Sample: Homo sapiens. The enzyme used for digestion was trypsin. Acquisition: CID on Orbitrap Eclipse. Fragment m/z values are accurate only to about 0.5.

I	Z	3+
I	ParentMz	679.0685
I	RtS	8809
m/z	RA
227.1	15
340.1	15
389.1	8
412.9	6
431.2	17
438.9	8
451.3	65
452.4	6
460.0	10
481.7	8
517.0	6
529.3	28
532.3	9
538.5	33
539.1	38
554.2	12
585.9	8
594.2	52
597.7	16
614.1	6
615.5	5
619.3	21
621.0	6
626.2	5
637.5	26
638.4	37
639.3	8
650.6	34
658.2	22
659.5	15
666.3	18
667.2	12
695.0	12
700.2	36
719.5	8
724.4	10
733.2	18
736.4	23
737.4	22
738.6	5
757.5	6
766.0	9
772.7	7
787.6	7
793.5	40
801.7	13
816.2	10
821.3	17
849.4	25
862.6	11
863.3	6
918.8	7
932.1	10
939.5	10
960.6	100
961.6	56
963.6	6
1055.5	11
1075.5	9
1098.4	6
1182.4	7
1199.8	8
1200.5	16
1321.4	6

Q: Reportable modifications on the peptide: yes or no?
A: Yes, modified as follows: a TMTpro tag on the N-terminus and a TMTpro tag on K13.

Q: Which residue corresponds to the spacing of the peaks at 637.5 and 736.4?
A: Gap 98.9: valine (V), residue mass 99.1.

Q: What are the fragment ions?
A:
451.3	y1 +K[TMTpro]
637.5	y3 +DA
736.4	y4 +V
538.5	y7^2+ +PEL
766.0	y11^2+
431.2	b5^2+
960.6	b6 +V
594.2	b8^2+ +PE
650.6	b9^2+ +L
700.2	b10^2+ +V
619.3	y3-18
719.5	y4-17
529.3	b7^2+ or y7-18^2+
452.4	y1 M+1
961.6	b6 M+1

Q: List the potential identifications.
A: [TMTpro]-LSLQDVPELVDAK[TMTpro] (confidence 99%)

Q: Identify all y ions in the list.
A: y1, y3, y4, y7 and y11.

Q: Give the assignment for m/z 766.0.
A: The peak at m/z 766.0 comes from y11^2+, that is, the last 11 residues (LQDVPELVDAK), charge 2+.

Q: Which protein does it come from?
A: Refilin-B (RFLNB, Q8N5W9), residues 5 to 17.